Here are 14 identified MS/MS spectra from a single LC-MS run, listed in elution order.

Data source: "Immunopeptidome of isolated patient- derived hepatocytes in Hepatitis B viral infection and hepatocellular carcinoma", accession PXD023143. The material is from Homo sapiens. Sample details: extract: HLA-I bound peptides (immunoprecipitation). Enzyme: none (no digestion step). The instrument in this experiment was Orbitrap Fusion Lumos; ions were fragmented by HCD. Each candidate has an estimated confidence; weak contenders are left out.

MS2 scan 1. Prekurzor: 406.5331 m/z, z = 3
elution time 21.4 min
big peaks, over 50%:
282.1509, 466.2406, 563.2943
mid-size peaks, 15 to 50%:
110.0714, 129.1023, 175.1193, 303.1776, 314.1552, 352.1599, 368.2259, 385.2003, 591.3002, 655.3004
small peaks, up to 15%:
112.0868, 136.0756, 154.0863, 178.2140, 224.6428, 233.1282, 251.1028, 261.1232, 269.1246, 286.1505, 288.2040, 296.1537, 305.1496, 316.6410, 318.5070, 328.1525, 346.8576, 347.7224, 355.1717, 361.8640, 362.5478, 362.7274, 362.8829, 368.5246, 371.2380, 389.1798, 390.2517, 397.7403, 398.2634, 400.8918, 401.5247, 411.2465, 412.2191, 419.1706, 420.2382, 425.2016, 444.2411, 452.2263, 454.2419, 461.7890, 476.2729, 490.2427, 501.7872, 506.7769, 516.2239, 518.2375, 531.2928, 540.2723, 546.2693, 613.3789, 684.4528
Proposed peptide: DM[Oxidation]RVHPYQR, 0.99
Mods: oxidation on M2 | Formula: C51H80N18O15S | Mass error: +0.3 ppm | Taxon: Homo sapiens | Measured neutral mass: 1216.577 Da | Stretches of unproven order: D1-R3
Annotated peaks: Imm-H (110.0714) | Imm-R-NH3 (112.0868) | Imm-Y (136.0756) | y1 (175.1193) | int PY-CO (233.1282) | int PY (261.1232) | y4^2+ (282.1509) | y2-NH3 (286.1505) | y2 (303.1776) | b5^2+ (328.1525) | b3-CH4SO (355.1717) | precursor-CH4SO^3+ (385.2003) | int PYQ (389.1798) | b3 (419.1706) | b4-CH4SO (454.2419) | y3 (466.2406) | a4 (490.2427) | b4 (518.2375) | int M[Oxidation]RVH (540.2723) | y4-NH3 (546.2693) | y4 (563.2943) | b5-CH4SO (591.3002) | b5 (655.3004)

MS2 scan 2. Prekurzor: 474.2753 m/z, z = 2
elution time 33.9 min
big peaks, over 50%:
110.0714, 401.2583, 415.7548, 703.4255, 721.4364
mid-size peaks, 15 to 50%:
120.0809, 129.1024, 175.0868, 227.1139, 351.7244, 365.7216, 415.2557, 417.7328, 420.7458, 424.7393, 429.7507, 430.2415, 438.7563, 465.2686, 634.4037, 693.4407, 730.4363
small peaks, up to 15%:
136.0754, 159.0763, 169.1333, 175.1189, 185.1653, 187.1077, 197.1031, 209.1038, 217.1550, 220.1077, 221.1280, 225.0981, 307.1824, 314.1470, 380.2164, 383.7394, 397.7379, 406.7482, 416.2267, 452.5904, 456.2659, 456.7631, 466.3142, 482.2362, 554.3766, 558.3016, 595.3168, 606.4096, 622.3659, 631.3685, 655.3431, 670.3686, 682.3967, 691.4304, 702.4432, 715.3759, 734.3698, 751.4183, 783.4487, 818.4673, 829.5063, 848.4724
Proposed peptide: VPRLPASHA, 0.99
Mods: none | Formula: C42H70N14O11 | Mass error: +1.3 ppm | Taxon: Homo sapiens | Measured neutral mass: 946.536 Da | Stretches of unproven order: P5-A6
Annotated peaks: Imm-H (110.0714) | int AS (159.0763) | a2 (169.1333) | int SH-CO (197.1031) | y2-H2O (209.1038) | int SH (225.0981) | y2 (227.1139) | y3 (314.1470) | y8-NH3^2+ (416.2267) | b8-H2O^2+ (420.7458) | y8^2+ (424.7393) | b8^2+ (429.7507) | precursor-H2O^2+ (465.2686) | b4 (466.3142) | y5 (482.2362) | y6 (595.3168) | a6 (606.4096) | int PRLPAS (622.3659) | b6 (634.4037) | a7 (693.4407) | b7-H2O (703.4255) | b7 (721.4364) | y7 (751.4183) | y8 (848.4724)

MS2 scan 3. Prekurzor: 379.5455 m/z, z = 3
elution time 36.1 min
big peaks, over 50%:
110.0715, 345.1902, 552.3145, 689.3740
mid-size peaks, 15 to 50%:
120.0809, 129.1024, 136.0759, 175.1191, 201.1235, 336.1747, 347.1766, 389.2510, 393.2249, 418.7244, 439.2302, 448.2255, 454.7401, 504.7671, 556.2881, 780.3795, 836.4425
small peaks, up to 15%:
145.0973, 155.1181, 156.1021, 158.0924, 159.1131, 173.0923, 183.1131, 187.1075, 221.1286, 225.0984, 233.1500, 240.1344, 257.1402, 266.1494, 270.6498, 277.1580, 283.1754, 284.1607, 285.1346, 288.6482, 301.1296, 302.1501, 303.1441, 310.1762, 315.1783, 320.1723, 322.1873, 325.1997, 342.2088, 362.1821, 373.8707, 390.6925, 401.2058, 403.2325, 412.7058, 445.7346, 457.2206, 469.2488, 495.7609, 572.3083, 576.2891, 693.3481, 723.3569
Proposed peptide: KATFHYRTL, 0.99
Mods: none | Formula: C53H81N15O13 | Mass error: +0.7 ppm | Taxon: Homo sapiens | Measured neutral mass: 1135.615 Da | Stretches of unproven order: T8-L9
Annotated peaks: Imm-H (110.0715) | Imm-F (120.0809) | Imm-Y (136.0759) | int AT-CO (145.0973) | int AT (173.0923) | b2-NH3 (183.1131) | y2 (233.1500) | int FH-CO (257.1402) | b3-H2O (283.1754) | b3-NH3 (284.1607) | int FH (285.1346) | int HY (301.1296) | int YR (320.1723) | y5^2+ (345.1902) | precursor-NH3^3+ (373.8707) | y3 (389.2510) | y6^2+ (418.7244) | int ATFH (457.2206) | y7^2+ (469.2488) | y8-H2O^2+ (495.7609) | y8^2+ (504.7671) | y4 (552.3145) | y5 (689.3740) | y6 (836.4425)
Probable co-eluting peptide: DIKSHYAFR (3+, m/z 379.53): y1 (175.1191) | y2 (322.1873) | y3 (393.2249) | y4 (556.2881) | y5 (693.3481) | y6 (780.3795)

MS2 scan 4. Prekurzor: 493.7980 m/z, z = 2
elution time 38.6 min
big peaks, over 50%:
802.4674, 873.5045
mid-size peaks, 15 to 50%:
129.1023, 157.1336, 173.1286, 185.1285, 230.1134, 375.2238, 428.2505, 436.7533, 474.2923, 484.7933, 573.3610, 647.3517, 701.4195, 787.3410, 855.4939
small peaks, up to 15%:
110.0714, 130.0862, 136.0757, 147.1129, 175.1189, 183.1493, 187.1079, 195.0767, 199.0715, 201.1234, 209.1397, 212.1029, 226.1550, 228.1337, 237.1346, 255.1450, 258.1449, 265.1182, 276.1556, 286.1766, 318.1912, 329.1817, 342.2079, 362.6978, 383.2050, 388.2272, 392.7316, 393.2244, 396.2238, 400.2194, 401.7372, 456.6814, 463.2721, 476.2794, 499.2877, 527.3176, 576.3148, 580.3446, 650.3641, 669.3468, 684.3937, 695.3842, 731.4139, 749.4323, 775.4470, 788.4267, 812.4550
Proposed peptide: IATQVVVEK, 0.99
Mods: none | Formula: C44H79N11O14 | Mass error: +0.7 ppm | Taxon: Homo sapiens | Measured neutral mass: 985.581 Da | Stretches of unproven order: none
Annotated peaks: y1-H2O (129.1023) | y1-NH3 (130.0862) | y1 (147.1129) | a2 (157.1336) | b2 (185.1285) | int TQ-H2O (212.1029) | int QV (228.1337) | int TQ (230.1134) | y2-H2O (258.1449) | y2 (276.1556) | b3 (286.1766) | int TQV (329.1817) | y6-H2O^2+ (342.2079) | y3 (375.2238) | y7-H2O^2+ (392.7316) | y7-NH3^2+ (393.2244) | b4-H2O (396.2238) | int ATQV (400.2194) | y7^2+ (401.7372) | y8-H2O^2+ (428.2505) | y4 (474.2923) | precursor-H2O^2+ (484.7933) | y5 (573.3610) | y6-NH3 (684.3937) | y6 (701.4195) | y7 (802.4674) | y8-H2O (855.4939) | y8 (873.5045)

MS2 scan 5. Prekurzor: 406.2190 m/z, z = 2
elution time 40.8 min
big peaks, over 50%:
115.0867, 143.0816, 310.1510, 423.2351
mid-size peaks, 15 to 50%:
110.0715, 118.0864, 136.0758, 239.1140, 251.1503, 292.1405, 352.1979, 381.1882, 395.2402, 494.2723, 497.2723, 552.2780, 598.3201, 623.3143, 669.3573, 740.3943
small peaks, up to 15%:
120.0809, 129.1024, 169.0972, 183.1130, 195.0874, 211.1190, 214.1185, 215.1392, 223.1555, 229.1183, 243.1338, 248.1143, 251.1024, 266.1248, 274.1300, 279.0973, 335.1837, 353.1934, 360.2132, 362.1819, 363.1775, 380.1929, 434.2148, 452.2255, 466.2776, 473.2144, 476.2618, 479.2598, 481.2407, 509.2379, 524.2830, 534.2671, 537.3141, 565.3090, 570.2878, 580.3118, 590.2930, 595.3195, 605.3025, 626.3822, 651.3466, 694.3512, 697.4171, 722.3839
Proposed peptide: AAATHLEV, 0.99
Mods: none | Formula: C35H58N10O12 | Mass error: -0.1 ppm | Taxon: Homo sapiens | Measured neutral mass: 810.423 Da | Stretches of unproven order: none
Annotated peaks: Imm-H (110.0715) | a2 (115.0867) | y1 (118.0864) | b2 (143.0816) | int TH-CO (211.1190) | b3 (214.1185) | int LE-CO (215.1392) | int HL-CO (223.1555) | y2-H2O (229.1183) | int TH (239.1140) | int LE (243.1338) | int HL (251.1503) | int ATH-H2O (292.1405) | int ATH (310.1510) | y6^2+ (335.1837) | int THL (352.1979) | y3 (360.2132) | int HLE-H2O (362.1819) | int HLE (380.1929) | int AATH (381.1882) | int ATHL (423.2351) | b5-H2O (434.2148) | b5 (452.2255) | y4-H2O (479.2598) | int THLE (481.2407) | y4 (497.2723) | a6 (537.3141) | b6 (565.3090) | y5-H2O (580.3118) | y5 (598.3201) | y6-H2O (651.3466) | y6 (669.3573) | b7 (694.3512) | y7-H2O (722.3839) | y7 (740.3943)

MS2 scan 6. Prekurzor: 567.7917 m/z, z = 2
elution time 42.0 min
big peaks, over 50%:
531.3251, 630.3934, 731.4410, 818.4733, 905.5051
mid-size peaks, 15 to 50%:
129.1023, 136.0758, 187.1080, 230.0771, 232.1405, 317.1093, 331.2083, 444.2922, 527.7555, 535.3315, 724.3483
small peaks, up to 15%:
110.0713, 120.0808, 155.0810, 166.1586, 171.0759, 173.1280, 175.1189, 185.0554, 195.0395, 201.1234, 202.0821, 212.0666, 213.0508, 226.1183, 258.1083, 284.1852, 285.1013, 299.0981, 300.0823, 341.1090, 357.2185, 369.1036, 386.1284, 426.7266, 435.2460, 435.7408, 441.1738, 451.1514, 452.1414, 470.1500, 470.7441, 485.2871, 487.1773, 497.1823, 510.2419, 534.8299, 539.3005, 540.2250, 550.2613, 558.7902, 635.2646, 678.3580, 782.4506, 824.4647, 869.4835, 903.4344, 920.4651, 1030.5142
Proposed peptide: DNSSTVSIVGR, 0.99
Mods: none | Formula: C45H79N15O19 | Mass error: +1.0 ppm | Taxon: Homo sapiens | Measured neutral mass: 1133.569 Da | Stretches of unproven order: D1-N2
Annotated peaks: int TV-CO (173.1280) | y1 (175.1189) | int VS (187.1080) | int TV (201.1234) | a2 (202.0821) | b2-H2O (212.0666) | b2-NH3 (213.0508) | b2 (230.0771) | y2 (232.1405) | b3-H2O (299.0981) | b3-NH3 (300.0823) | b3 (317.1093) | y3 (331.2083) | y7-H2O^2+ (357.2185) | b4-H2O (386.1284) | y4 (444.2922) | b5-H2O (487.1773) | y5 (531.3251) | precursor-H2O^2+ (558.7902) | y6 (630.3934) | y7 (731.4410) | y8 (818.4733) | b9 (903.4344) | y9 (905.5051)

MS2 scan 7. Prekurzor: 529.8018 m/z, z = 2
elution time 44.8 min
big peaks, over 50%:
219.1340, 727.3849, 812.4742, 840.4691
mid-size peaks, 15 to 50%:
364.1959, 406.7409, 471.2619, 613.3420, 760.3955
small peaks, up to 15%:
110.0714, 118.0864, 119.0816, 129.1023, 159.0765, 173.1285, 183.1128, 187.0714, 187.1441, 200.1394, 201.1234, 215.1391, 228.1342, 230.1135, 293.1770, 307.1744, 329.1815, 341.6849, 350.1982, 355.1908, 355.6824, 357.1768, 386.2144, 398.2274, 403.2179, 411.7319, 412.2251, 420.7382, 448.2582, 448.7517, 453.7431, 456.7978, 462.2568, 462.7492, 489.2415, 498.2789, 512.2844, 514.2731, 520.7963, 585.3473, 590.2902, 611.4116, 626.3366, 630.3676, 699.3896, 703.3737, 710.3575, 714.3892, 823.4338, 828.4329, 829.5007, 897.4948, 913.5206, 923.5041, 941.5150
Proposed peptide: TQRQVNITV, 0.99
Mods: none | Formula: C44H79N15O15 | Mass error: +1.0 ppm | Taxon: Homo sapiens | Measured neutral mass: 1057.589 Da | Stretches of unproven order: T1-Q2
Annotated peaks: y1 (118.0864) | int IT-CO (187.1441) | int QV-CO (200.1394) | y2-H2O (201.1234) | int IT (215.1391) | y2 (219.1340) | int QV (228.1342) | b2 (230.1135) | b5^2+ (307.1744) | int NIT (329.1815) | b6-H2O^2+ (355.1908) | b6-NH3^2+ (355.6824) | b6^2+ (364.1959) | b3 (386.2144) | b7-H2O^2+ (411.7319) | b7-NH3^2+ (412.2251) | b7^2+ (420.7382) | b8-H2O^2+ (462.2568) | b8-NH3^2+ (462.7492) | b8^2+ (471.2619) | int RQVN (498.2789) | b4 (514.2731) | precursor-H2O^2+ (520.7963) | a5 (585.3473) | b5 (613.3420) | a6 (699.3896) | b6-NH3 (710.3575) | b6 (727.3849) | a7 (812.4742) | b7 (840.4691) | a8 (913.5206) | b8-H2O (923.5041) | b8 (941.5150)

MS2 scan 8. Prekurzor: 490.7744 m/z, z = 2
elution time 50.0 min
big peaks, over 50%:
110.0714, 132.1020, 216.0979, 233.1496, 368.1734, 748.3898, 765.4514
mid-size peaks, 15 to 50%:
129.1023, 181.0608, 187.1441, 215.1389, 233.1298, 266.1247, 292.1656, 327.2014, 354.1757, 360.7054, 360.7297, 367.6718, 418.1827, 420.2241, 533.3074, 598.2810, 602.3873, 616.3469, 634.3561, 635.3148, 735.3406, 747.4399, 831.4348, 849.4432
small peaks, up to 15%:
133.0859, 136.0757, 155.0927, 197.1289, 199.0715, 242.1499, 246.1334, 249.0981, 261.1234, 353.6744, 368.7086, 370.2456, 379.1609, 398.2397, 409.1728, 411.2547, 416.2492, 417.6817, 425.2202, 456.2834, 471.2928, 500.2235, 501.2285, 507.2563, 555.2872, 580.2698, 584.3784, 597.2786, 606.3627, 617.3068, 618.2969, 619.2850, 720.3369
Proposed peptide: SQYKQLTI, 0.99
Mods: none | Formula: C44H73N11O14 | Mass error: +0.4 ppm | Taxon: Homo sapiens | Measured neutral mass: 979.534 Da | Stretches of unproven order: S1-Q2
Annotated peaks: y1 (132.1020) | Imm-Y (136.0757) | b2-NH3 (199.0715) | y2-H2O (215.1389) | b2 (216.0979) | y2 (233.1496) | int QL (242.1499) | int YK (292.1656) | int KQL (370.2456) | b3 (379.1609) | int QYK (420.2241) | y4-H2O (456.2834) | int KQLT (471.2928) | b4 (507.2563) | int YKQL (533.3074) | y5-H2O (584.3784) | y5 (602.3873) | b5-H2O (617.3068) | b5 (635.3148) | y6-H2O (747.4399) | y6 (765.4514) | b7-H2O (831.4348) | b7 (849.4432)

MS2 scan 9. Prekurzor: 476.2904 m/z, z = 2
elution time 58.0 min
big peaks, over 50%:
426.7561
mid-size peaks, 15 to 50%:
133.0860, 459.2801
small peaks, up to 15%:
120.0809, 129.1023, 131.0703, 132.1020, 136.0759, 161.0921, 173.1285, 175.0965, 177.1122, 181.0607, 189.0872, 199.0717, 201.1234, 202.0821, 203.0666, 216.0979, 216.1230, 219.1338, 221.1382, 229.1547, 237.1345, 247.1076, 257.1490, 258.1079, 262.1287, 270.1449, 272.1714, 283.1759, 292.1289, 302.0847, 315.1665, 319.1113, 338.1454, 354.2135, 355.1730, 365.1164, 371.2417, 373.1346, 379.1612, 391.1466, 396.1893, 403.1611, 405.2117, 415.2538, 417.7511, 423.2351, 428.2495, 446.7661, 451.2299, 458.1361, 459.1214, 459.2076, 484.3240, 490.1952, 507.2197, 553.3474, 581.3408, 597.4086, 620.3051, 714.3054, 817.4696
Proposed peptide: [Gln->pyro-Glu]-QSRLLPRV, 0.90
Mods: cyclisation to pyroglutamate on the N-terminus | Formula: C42H74N14O11 | Mass error: +0.1 ppm | Taxon: Homo sapiens | Measured neutral mass: 950.566 Da | Stretches of unproven order: Q1-S2, P6-R7
Annotated peaks: b2-H2O (181.0607) | b2 (199.0717) | b3-NH3 (338.1454) | y3-NH3 (354.2135) | b3 (355.1730) | y3 (371.2417) | b7^2+ (417.7511) | b4-NH3 (451.2299) | y4 (484.3240) | a5 (553.3474) | b5 (581.3408) | y5 (597.4086) | b7-NH3 (817.4696)

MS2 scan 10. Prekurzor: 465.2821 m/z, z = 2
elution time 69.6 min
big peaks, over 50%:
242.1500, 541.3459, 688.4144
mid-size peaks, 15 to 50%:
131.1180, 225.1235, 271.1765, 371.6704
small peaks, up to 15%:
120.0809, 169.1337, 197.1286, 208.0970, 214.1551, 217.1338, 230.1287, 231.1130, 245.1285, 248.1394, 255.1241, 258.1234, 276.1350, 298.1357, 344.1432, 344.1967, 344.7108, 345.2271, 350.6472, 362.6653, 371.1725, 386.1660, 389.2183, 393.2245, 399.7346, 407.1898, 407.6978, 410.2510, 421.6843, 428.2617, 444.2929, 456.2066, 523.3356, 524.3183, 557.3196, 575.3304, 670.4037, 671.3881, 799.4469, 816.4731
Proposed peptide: LQFPVGRI, 0.99
Mods: none | Formula: C44H72N12O10 | Mass error: +0.2 ppm | Measured neutral mass: 928.550 Da | Stretches of unproven order: G6-R7
Annotated peaks: Imm-F (120.0809) | int PV-CO (169.1337) | int PV (197.1286) | a2 (214.1551) | int FP-CO (217.1338) | b2-NH3 (225.1235) | b2 (242.1500) | int FP (245.1285) | int QF-CO (248.1394) | y5^2+ (271.1765) | int QF (276.1350) | int FPV (344.1967) | y6^2+ (344.7108) | y3 (345.2271) | b3 (389.2183) | b7^2+ (399.7346) | int PVGR (410.2510) | y4 (444.2929) | y5-NH3 (524.3183) | y5 (541.3459) | y6-NH3 (671.3881) | y6 (688.4144) | y7-NH3 (799.4469) | y7 (816.4731)

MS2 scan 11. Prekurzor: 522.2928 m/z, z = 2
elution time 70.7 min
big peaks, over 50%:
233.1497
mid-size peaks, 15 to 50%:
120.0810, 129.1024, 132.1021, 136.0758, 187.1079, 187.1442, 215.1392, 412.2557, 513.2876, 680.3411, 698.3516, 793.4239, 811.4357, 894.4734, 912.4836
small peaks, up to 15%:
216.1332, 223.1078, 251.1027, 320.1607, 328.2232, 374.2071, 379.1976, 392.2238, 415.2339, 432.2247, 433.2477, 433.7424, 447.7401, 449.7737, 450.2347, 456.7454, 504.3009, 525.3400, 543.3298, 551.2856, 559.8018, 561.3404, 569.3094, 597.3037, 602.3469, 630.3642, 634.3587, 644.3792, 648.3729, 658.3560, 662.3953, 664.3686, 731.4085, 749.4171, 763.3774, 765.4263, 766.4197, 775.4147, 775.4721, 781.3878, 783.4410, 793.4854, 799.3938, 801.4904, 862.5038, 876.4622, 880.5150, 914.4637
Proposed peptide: YSKAFTLTI, 0.99
Mods: none | Formula: C50H78N10O14 | Mass error: +1.1 ppm | Taxon: Homo sapiens | Measured neutral mass: 1042.571 Da | Stretches of unproven order: none
Annotated peaks: Imm-F (120.0810) | y1 (132.1021) | Imm-Y (136.0758) | y2-H2O (215.1392) | int SK (216.1332) | a2 (223.1078) | y2 (233.1497) | b2 (251.1027) | int AFT (320.1607) | y3-H2O (328.2232) | b3 (379.1976) | b4-H2O (432.2247) | int AFTL (433.2477) | b8-H2O^2+ (447.7401) | b4 (450.2347) | b8^2+ (456.7454) | precursor-H2O^2+ (513.2876) | a5 (569.3094) | b5 (597.3037) | b6-H2O (680.3411) | b6 (698.3516) | y7-H2O (775.4721) | a7 (783.4410) | b7-H2O (793.4239) | y7 (793.4854) | b7 (811.4357) | y8-H2O (862.5038) | y8 (880.5150) | b8-H2O (894.4734) | b8 (912.4836)

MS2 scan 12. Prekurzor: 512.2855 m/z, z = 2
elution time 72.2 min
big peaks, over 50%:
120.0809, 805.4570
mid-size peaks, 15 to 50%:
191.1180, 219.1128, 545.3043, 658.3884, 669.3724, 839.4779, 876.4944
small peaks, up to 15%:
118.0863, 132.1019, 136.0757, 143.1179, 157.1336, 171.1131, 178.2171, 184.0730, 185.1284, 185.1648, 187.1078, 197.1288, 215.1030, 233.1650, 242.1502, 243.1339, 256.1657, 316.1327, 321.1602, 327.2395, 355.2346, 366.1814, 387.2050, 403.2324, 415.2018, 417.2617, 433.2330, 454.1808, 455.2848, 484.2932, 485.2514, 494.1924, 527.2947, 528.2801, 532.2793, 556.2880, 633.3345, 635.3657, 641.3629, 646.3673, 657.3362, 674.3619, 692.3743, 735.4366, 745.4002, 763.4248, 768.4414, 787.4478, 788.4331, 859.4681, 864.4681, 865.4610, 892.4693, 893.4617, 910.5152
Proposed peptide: FAFLRQEL, 0.99
Mods: none | Formula: C49H74N12O12 | Mass error: +1.5 ppm | Taxon: Homo sapiens | Measured neutral mass: 1022.556 Da | Stretches of unproven order: none
Annotated peaks: Imm-F (120.0809) | y1 (132.1019) | a2 (191.1180) | b2 (219.1128) | y2-H2O (243.1339) | b3 (366.1814) | y6^2+ (403.2324) | int FLR (417.2617) | y4-H2O (527.2947) | y4-NH3 (528.2801) | y4 (545.3043) | b5 (635.3657) | y5-NH3 (641.3629) | y5 (658.3884) | b6 (763.4248) | y6-H2O (787.4478) | y6-NH3 (788.4331) | y6 (805.4570) | y7-NH3 (859.4681) | a7 (864.4681) | y7 (876.4944) | b7 (892.4693)

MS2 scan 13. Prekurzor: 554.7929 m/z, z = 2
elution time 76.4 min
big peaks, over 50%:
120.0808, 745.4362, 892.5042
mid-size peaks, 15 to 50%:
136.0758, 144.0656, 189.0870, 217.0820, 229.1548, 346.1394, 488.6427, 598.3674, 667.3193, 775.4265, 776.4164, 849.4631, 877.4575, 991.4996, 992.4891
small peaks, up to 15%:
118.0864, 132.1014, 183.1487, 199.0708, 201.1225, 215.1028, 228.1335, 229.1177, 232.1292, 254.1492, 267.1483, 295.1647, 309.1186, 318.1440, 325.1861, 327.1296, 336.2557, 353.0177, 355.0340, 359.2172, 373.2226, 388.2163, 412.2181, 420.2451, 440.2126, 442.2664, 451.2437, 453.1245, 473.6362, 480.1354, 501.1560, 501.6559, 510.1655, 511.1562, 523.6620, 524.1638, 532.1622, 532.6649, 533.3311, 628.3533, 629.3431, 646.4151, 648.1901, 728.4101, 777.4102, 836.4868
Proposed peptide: DTFFRPLNV, 0.99
Mods: none | Formula: C52H77N13O14 | Mass error: -0.0 ppm | Taxon: Homo sapiens | Measured neutral mass: 1107.571 Da | Stretches of unproven order: D1-T2, P6-L7
Annotated peaks: y1 (118.0864) | Imm-F (120.0808) | a2 (189.0870) | b2-H2O (199.0708) | y2-NH3 (215.1028) | b2 (217.0820) | int LN (228.1335) | y2 (232.1292) | int PLN (325.1861) | b3-H2O (346.1394) | y6^2+ (373.2226) | y4 (442.2664) | int FFR (451.2437) | y5 (598.3674) | b5 (667.3193) | y6-NH3 (728.4101) | y6 (745.4362) | a7 (849.4631) | b7 (877.4575) | y7 (892.5042) | b8 (991.4996)

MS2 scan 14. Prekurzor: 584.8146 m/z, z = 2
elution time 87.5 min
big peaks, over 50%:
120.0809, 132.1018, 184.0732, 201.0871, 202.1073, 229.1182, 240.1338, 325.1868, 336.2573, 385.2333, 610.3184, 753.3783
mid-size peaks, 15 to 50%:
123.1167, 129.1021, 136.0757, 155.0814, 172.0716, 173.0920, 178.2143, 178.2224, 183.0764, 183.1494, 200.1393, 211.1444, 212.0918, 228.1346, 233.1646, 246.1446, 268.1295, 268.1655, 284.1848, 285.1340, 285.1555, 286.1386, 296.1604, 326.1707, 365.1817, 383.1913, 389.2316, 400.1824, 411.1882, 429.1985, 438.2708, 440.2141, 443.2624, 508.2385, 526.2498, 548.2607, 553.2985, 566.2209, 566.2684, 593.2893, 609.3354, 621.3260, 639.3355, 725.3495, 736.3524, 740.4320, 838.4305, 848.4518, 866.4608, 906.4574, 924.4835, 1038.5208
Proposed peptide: EAIDPLNLGNI, 0.99
Mods: none | Formula: C51H85N13O18 | Mass error: +0.9 ppm | Taxon: Homo sapiens | Measured neutral mass: 1167.615 Da | Stretches of unproven order: E1-A2, I3-D4
Annotated peaks: y1 (132.1018) | a2 (173.0920) | b2-H2O (183.0764) | b2 (201.0871) | y2-H2O (228.1346) | y2-NH3 (229.1182) | y2 (246.1446) | y3-H2O (285.1555) | y3-NH3 (286.1386) | b3-H2O (296.1604) | int PLN (325.1868) | int IDP (326.1707) | b4-H2O (411.1882) | b4 (429.1985) | int PLNL (438.2708) | int DPLN (440.2141) | b5-H2O (508.2385) | b5 (526.2498) | int PLNLGN (609.3354) | b6-H2O (621.3260) | b6 (639.3355) | b7-NH3 (736.3524) | y7 (740.4320) | b7 (753.3783) | y8-NH3 (838.4305) | b8-H2O (848.4518) | b8 (866.4608) | b9-NH3 (906.4574)